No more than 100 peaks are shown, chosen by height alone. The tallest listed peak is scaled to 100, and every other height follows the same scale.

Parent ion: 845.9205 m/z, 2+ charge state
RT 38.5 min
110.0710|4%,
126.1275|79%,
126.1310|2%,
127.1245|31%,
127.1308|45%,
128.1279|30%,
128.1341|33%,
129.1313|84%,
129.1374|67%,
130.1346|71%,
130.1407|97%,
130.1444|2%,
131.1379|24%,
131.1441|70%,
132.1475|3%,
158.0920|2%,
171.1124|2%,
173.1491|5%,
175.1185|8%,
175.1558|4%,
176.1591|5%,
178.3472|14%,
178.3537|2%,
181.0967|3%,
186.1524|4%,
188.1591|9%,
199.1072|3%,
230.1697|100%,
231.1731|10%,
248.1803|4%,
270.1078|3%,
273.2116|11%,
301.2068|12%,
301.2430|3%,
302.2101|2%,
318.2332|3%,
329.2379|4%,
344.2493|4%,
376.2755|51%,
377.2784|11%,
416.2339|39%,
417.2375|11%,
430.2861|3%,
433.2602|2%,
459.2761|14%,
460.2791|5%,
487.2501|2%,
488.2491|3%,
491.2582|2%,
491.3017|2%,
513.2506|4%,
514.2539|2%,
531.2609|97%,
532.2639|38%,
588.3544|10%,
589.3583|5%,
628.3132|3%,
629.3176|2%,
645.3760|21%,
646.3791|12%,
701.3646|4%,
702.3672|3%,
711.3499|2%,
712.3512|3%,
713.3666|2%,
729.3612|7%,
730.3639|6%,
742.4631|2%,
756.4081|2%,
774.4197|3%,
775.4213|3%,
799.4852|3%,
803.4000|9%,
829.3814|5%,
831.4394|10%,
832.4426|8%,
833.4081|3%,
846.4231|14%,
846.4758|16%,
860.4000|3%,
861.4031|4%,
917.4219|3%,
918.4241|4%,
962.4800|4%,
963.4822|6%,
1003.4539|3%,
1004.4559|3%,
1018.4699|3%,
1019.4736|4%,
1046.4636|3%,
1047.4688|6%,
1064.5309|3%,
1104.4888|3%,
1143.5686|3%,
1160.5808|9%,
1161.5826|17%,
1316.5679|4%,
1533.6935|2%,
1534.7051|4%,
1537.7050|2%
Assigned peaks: 376.2755 y1 +K[+229.1629]; 491.3017 y2 +D; 588.3544 y3 +P; 645.3760 y4 +G; 774.4197 y5 +E; 831.4394 y6 +G; 962.4800 y7 +M; 1160.5808 y9 +PT; 301.2068 b1 +[+229.1629]-A; 416.2339 b2 +D; 531.2609 b3 +D; 628.3132 b4 +P; 729.3612 b5 +T; 860.4000 b6 +M; 917.4219 b7 +G; 1046.4636 b8 +E; 756.4081 y5-H2O; 513.2506 b3-H2O; 711.3499 b5-H2O; 273.2116 a1; 701.3646 a5; 1018.4699 a8; 171.1124 int. PT-CO; 181.0967 int. PT-H2O; 199.1072 int. PT; 270.1078 int. GPD; 230.1697 whole tag; 126.1275 reporter; 126.1310 reporter; 127.1245 reporter; 127.1308 reporter; 128.1279 reporter; 128.1341 reporter; 129.1313 reporter; 129.1374 reporter; 130.1346 reporter; 130.1407 reporter; 130.1444 reporter; 131.1379 reporter; 131.1441 reporter; 132.1475 reporter 13C; 231.1731 whole tag 13C; 302.2101 b1 13C; 377.2784 y1 13C; 417.2375 b2 13C; 514.2539 b3-H2O 13C; 532.2639 b3 13C; 589.3583 y3 13C; 629.3176 b4 13C; 646.3791 y4 13C; 702.3672 a5 13C; 730.3639 b5 13C; 775.4213 y5 13C; 832.4426 y6 13C
Candidates:
1. [+229.1629]-ADDPTMGEGPDK[+229.1629] (99%)
Mods: a TMT 6/10/11-plex tag on the N-terminus and a TMT 6/10/11-plex tag on K12
Elemental formula: C65[13C]8H117N15[15N]2O26S
Calculated monoisotopic mass: 1689.8285 Da
Explained intensity: 83%
Bonds covered: 11 of 11
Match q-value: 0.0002
Organism: Homo sapiens
Observed mass: 1689.826 Da

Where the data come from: Species listed for the study: Homo sapiens and Mus musculus. The study profiles proteome, phosphoproteome and enriched kinome of estrogen receptor-positive breast cancer patient-derived xenograft tumors, including ESR1 fusion-driven models, to find kinase reprogramming that could be targeted. Tumors were compared in multiplexed TMT experiments with deep fractionation and by targeted kinobead assays. Sample conditions: material: patient-derived xenograft tumor; clinical group: ER-positive breast cancer; fraction: 05. Cleavage enzyme: trypsin. For these measurements the instrument was LTQ Orbitrap and fragmentation was done by HCD.